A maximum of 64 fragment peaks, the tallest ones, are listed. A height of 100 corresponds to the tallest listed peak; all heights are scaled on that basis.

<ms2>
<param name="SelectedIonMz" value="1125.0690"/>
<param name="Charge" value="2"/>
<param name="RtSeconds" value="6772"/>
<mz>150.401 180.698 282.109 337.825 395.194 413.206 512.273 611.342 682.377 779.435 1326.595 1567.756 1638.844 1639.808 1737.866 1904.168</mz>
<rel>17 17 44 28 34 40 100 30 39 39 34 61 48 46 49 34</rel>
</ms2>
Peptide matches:
1. DPSLVVAGEALDALFDVFADGK	0.60
Annotated peaks: {"282.109": "b3-H2O", "395.194": "b4-H2O", "413.206": "b4", "512.273": "b5", "611.342": "b6", "682.377": "b7", "1567.756": "y15", "1737.866": "y17"}

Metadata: In terms of species, the sample is from Homo sapiens. HEK293T cells transfected with bait-FLAG, lysed in NP-40 buffer, anti-FLAG pull-down on Protein G beads, on-bead trypsin digestion; nanoLC C18 (HSS T3) on Q Exactive HF, data-dependent top-12 acquisition. Experimental condition: strain: HEK293T; material: cells (anti-FLAG pull-down from lysate); treatment: bait PAIP1-FLAG canonical (full-length). Protease used: trypsin. Spectra were acquired by HCD fragmentation; the instrument was Q Exactive HF.